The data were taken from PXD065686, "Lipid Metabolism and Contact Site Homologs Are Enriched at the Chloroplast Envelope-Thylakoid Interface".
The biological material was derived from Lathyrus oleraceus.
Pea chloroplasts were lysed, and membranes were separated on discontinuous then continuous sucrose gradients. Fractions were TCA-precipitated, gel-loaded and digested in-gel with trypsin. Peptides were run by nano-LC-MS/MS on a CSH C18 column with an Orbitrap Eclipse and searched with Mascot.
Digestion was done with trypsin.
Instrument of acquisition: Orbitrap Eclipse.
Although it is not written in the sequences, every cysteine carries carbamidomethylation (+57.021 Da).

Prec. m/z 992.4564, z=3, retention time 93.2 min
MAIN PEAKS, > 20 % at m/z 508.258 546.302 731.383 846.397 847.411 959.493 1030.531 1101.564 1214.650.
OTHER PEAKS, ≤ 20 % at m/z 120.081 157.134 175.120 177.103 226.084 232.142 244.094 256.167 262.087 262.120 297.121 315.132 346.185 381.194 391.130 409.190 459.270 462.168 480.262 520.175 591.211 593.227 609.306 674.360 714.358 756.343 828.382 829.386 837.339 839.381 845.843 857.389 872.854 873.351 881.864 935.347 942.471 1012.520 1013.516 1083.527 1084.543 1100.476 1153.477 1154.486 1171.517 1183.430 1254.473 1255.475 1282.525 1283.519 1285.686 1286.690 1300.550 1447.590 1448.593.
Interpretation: GFGFVTM[Oxidation]TNEAEM[Oxidation]NEAIAALDGQSLNGR (99%)
Precursor error: +1.2 ppm
Matched intensity: 75%
Taxon: Pisum sativum
Neutral mass: 2974.347 Da
Residues the ladder does not order: G1-G3, N9-E10, N14-E15, L20-D21
Identified fragments: y1 (175.120) | y2 (232.142) | y3 (346.185) | y4 (459.270) | y5 (546.302) | y6 (674.360) | y7 (731.383) | y9 (959.493) | y10 (1030.531) | y11 (1101.564) | y12 (1214.650) | y13 (1285.686) | b3 (262.120) | b4 (409.190) | b5 (508.258) | b6 (609.306) | b7 (756.343) | b8 (857.389) | b10 (1100.476) | b11 (1171.517) | b12 (1300.550) | b13 (1447.590) | y7-NH3 (714.358) | y8-NH3 (829.386) | y9-NH3 (942.471) | y10-H2O (1012.520) | y10-NH3 (1013.516) | y11-NH3 (1084.543) | b8-H2O (839.381) | b11-NH3 (1154.486) | b12-NH3 (1283.519) | a2 (177.103) | a4 (381.194) | a5 (480.262) | NE-H2O internal (226.084) | NE internal (244.094) | AIA internal (256.167) | M[Oxidation]N internal (262.087) | NEA-H2O internal (297.121) | NEA internal (315.132) | EM[Oxidation]N internal (391.130) | AEM[Oxidation]N internal (462.168) | EM[Oxidation]NE internal (520.175) | imm. F (120.081) | y13 isotope (1286.690) | b13 isotope (1448.593)